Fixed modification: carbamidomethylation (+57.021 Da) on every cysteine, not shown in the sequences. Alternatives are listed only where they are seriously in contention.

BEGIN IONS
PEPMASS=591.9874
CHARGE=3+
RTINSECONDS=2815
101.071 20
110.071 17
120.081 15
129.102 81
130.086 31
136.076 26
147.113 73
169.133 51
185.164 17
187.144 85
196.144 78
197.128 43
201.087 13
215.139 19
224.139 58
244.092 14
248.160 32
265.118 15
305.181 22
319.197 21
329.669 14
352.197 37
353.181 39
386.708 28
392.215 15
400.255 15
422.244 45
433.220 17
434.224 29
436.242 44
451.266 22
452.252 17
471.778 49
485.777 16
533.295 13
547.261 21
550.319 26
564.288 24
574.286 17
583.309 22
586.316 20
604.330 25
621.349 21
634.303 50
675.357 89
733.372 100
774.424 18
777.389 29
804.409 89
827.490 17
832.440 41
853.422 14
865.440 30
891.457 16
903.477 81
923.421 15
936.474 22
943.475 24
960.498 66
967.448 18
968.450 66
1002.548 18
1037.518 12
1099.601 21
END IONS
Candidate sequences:
* RFENKPVVAEAVESAK (prob. 99%)
Mods: none
Calculated monoisotopic mass: 1772.9421 Da
Share of listed intensity explained: 40%
Protein: Methylglyoxal synthase (mgsA, A0A414LG59)
Order taken from the database: R1-E3, S14-A15
Ions assigned:
mz,ion
147.113,y1
305.181,y3
434.224,y4
533.295,y5
604.330,y6
733.372,y7
804.409,y8
903.477,y9
1002.548,y10
1099.601,y11
433.220,b3
547.261,b4
675.357,b5
386.708,b6++
436.242,b7++
485.777,b8++
129.102,y1-H2O
130.086,y1-NH3
329.669,b5-NH3++
586.316,p-NH3+++
120.081,F immonium

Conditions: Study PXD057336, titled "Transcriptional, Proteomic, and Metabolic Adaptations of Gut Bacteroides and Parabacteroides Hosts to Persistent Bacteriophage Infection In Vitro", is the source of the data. The digesting enzyme was trypsin. Fragmentation was carried out by HCD, with Orbitrap Exploris 480 as the instrument.